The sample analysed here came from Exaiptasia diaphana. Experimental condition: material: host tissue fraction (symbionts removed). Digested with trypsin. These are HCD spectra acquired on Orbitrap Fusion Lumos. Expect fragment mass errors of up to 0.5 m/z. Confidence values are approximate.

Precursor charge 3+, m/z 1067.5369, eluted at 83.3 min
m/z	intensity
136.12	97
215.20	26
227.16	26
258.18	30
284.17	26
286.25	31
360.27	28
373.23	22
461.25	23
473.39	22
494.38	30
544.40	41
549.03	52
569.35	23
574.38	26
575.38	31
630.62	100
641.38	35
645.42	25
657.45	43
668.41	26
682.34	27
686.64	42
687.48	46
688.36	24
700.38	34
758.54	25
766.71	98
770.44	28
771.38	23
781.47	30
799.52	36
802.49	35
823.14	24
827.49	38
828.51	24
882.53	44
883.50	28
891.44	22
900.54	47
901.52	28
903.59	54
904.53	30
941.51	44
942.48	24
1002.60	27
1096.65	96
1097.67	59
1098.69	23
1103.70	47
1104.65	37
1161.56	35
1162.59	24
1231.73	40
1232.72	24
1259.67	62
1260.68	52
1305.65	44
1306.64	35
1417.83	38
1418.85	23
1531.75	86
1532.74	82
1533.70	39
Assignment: LTIDEGAVTPVYLALLPEGSGYNGEFFAEK
P(correct): 0.99
Mods: none
Monoisotopic mass: 3199.5965 Da
From protein: carbonyl reductase (NADPH) (A0A913Y6R0)
Species: Exaiptasia diaphana
Measured neutral mass: 3199.589 Da
Labelled peaks: 136.12 Y immonium | 215.20 b2 | 258.18 y2-H2O | 494.38 y4 | 641.38 y5 | 682.34 b7-H2O | 700.38 b7 | 770.44 y6 | 781.47 b8-H2O | 799.52 b8 | 823.14 y15++ | 827.49 y7 | 828.51 y7 isotope | 882.53 b9-H2O | 883.50 b9-H2O isotope | 900.54 b9 | 901.52 b9 isotope | 941.51 y8 | 942.48 y8 isotope | 1096.65 b11 | 1097.67 b11 isotope | 1161.56 y10 | 1162.59 y10 isotope | 1259.67 b12 | 1260.68 b12 isotope | 1305.65 y12 | 1306.64 y12 isotope | 1531.75 y14 | 1532.74 y14 isotope